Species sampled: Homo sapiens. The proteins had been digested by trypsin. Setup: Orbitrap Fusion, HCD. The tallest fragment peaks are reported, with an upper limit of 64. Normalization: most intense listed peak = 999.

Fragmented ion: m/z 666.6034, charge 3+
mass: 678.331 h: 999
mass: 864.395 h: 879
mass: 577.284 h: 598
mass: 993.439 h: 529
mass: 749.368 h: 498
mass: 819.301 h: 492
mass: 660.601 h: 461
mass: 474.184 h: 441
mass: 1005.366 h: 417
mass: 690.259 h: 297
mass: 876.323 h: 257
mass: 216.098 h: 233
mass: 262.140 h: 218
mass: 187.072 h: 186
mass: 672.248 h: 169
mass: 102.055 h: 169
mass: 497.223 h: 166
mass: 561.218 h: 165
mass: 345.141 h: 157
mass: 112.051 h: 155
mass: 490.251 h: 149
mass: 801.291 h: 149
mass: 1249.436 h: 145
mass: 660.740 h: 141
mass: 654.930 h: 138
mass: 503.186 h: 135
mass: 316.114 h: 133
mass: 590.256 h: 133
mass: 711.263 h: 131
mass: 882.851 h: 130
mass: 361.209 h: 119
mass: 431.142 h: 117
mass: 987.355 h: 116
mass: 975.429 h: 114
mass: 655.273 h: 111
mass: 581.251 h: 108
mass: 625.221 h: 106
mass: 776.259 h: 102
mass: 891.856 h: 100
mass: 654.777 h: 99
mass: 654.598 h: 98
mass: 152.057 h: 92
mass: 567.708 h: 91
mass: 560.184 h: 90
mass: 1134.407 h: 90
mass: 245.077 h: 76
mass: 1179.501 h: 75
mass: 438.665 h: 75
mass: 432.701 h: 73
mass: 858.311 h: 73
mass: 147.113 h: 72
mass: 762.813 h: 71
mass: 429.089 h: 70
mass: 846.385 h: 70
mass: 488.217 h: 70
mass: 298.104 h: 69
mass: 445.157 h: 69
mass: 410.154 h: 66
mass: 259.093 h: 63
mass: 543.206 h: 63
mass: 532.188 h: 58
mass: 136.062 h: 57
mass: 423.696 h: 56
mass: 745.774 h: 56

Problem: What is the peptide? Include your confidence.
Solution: SQEESEEGEEDATSEVDK 99%

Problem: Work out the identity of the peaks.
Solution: immonium E = 102.055; y1 = 147.113; EG internal = 187.072; b2 = 216.098; ED internal = 245.077; EE internal = 259.093; y2 = 262.140; EEG-H2O internal = 298.104; EEG internal = 316.114; b3 = 345.141; y3 = 361.209; y8-H2O 2+ = 423.696; GEED internal = 431.142; y8 2+ = 432.701; EEGE internal = 445.157; b4 = 474.184; y9-H2O 2+ = 488.217; y4 = 490.251; y9 2+ = 497.223; b5-H2O = 543.206; b5 = 561.218; y5 = 577.284; y11-H2O 2+ = 581.251; y11 2+ = 590.256; y12 2+ = 654.777; y12 2+ isotope = 655.273; parent-H2O 3+ = 660.601; b6-H2O = 672.248; y6 = 678.331; b6 = 690.259; y7 = 749.368; y14 2+ = 762.813; b7-H2O = 801.291; b7 = 819.301; y8-H2O = 846.385; b8-H2O = 858.311; y8 = 864.395; b8 = 876.323; y16-H2O 2+ = 882.851; y16 2+ = 891.856; y9-H2O = 975.429; b9-H2O = 987.355; y9 = 993.439; b9 = 1005.366; b10 = 1134.407; y11 = 1179.501; b11 = 1249.436